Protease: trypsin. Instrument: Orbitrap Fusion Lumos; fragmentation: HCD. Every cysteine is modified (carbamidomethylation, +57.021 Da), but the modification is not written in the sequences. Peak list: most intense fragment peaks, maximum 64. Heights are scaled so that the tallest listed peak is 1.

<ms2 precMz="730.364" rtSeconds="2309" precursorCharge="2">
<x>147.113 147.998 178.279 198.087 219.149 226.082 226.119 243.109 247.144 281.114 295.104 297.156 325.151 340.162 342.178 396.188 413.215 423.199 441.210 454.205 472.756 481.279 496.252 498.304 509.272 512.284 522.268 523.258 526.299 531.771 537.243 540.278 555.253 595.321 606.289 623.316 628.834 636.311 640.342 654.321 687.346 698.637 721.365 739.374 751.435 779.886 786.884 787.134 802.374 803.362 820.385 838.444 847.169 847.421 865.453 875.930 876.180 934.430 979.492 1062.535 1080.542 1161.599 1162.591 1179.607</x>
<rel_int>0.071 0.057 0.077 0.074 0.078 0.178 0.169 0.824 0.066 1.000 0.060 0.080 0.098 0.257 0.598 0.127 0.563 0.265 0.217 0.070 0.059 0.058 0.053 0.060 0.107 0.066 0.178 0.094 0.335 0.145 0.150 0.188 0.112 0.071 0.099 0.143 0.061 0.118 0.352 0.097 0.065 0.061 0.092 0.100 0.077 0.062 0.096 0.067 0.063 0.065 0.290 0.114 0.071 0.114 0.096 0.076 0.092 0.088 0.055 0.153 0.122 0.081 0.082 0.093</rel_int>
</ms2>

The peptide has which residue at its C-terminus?
D, that is, aspartate.

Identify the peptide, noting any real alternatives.
NQVALNPQNTVFD - 0.99

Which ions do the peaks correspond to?
281.11 [y2] | 243.11 [b2] | 342.18 [b3] | 413.22 [b4] | 640.34 [b6] | 526.30 [b5] | 820.39 [y7] | 340.16 [internal-NPQ] | 441.21 [internal-PQNT] | 540.28 [internal-PQNTV] | 226.08 [b2-NH3] | 226.12 [internal-PQ] | 1062.54 [b10-H2O] | 623.32 [b6-NH3] | 396.19 [b4-NH3] | 1080.54 [b10] | 509.27 [b5-NH3] | 325.15 [b3-NH3] | 865.45 [b8] | 1179.61 [b11] | 721.37 [precursor-H2O^2+] | 934.43 [y8] | 1162.59 [b11-NH3] | 1161.60 [b11-H2O] | 219.15 [internal-VF-CO] | 454.21 [internal-NPQN] | 247.14 [internal-VF] | 687.35 [internal-PQNTVF] | 803.36 [y7-NH3] | 802.37 [y7-H2O] | 498.30 [a5] | 979.49 [b9]

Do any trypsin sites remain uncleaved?
No, none.

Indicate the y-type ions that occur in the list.
y2, y7 and y8.